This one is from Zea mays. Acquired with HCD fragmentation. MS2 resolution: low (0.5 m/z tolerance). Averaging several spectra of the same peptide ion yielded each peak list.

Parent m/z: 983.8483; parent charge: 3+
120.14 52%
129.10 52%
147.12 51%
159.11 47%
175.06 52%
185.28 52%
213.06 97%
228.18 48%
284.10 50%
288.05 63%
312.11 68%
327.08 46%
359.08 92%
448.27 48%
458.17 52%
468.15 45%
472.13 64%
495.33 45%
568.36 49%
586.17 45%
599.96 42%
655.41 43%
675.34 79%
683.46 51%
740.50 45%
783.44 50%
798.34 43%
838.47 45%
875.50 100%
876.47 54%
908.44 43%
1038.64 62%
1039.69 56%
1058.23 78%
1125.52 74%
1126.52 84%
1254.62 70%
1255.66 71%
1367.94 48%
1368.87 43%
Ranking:
1. TDAAVQTLSGIN(deam)PDVVLESYSLNITTVK (prob. 0.70)
2. TDAAVQ(deam)TLSGINPDVVLESYSLNITTVK (prob. 0.15)
3. other (prob. 0.15)
Ions assigned, assuming the first:
120.14 52% unassigned
129.10 52% y1-H2O
147.12 51% y1
159.11 47% unassigned
175.06 52% unassigned
185.28 52% unassigned
213.06 97% unassigned
228.18 48% y2-H2O
284.10 50% unassigned
288.05 63% b3
312.11 68% unassigned
327.08 46% unassigned
359.08 92% b4
448.27 48% y4
458.17 52% b5
468.15 45% unassigned
472.13 64% unassigned
495.33 45% unassigned
568.36 49% unassigned
586.17 45% b6
599.96 42% unassigned
655.41 43% unassigned
675.34 79% y6
683.46 51% unassigned
740.50 45% unassigned
783.44 50% y14^2
798.34 43% unassigned
838.47 45% unassigned
875.50 100% y8
876.47 54% y8 isotope
908.44 43% unassigned
1038.64 62% y9
1039.69 56% unassigned
1058.23 78% unassigned
1125.52 74% y10
1126.52 84% unassigned
1254.62 70% y11
1255.66 71% unassigned
1367.94 48% unassigned
1368.87 43% unassigned